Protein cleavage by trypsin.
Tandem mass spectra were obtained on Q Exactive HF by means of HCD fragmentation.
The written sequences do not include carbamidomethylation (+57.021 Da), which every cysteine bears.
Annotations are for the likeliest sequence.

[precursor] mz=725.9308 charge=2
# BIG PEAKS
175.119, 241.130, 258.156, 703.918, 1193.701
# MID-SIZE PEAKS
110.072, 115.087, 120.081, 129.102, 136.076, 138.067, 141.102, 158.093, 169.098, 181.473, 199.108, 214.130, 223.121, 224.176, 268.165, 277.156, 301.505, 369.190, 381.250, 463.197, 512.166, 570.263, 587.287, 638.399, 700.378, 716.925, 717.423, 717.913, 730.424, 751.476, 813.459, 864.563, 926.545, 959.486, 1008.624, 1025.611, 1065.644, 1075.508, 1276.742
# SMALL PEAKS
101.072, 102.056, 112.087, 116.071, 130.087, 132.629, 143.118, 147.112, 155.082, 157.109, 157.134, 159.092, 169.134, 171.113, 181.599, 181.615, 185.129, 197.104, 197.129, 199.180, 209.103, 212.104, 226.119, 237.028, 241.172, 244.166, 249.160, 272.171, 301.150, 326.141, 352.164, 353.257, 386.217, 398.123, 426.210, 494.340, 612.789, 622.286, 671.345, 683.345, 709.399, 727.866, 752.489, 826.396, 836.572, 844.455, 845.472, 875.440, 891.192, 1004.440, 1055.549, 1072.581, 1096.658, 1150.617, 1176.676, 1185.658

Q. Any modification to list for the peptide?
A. None to report.

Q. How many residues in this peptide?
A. Peptide length = 14 residues.

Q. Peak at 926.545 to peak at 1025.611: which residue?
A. The match is valine (V): gap 99.066, residue mass 99.068.

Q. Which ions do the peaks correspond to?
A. 112.09 [Imm-R-NH3] | 141.10 [int PA-CO] | 143.12 [int AV-CO] | 155.08 [int GP] | 157.11 [y1-H2O] | 158.09 [y1-NH3] | 169.10 [int PA] | 171.11 [int AV] | 175.12 [y1] | 212.10 [int PN] | 241.13 [b2-NH3] | 258.16 [b2] | 268.17 [int PAV] | 369.19 [y3-NH3] | 381.25 [int PAVI] | 386.22 [y3] | 426.21 [y4-NH3] | 570.26 [y6-NH3] | 587.29 [y6] | 638.40 [b6] | 683.35 [y7-NH3] | 700.38 [y7] | 716.93 [parent-H2O^2] | 717.42 [parent-NH3^2] | 751.48 [b7] | 813.46 [y8] | 836.57 [a8] | 864.56 [b8] | 926.55 [y9] | 1008.62 [b10] | 1025.61 [y10] | 1065.64 [b11] | 1096.66 [y11] | 1176.68 [y12-NH3] | 1193.70 [y12] | 1276.74 [b13]

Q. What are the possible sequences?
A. TRPAVIILGSGPNR [0.99]

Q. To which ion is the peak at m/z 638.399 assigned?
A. The ion b6 accounts for m/z 638.399: the first 6 residues (TRPAVI), charge 1+.

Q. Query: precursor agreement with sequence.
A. The error is +3.8 ppm relative to the theoretical m/z of 725.9281.

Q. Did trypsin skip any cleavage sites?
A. Missed sites: 0.

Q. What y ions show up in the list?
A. y1, y3, y6, y7, y8, y9, y10, y11 and y12.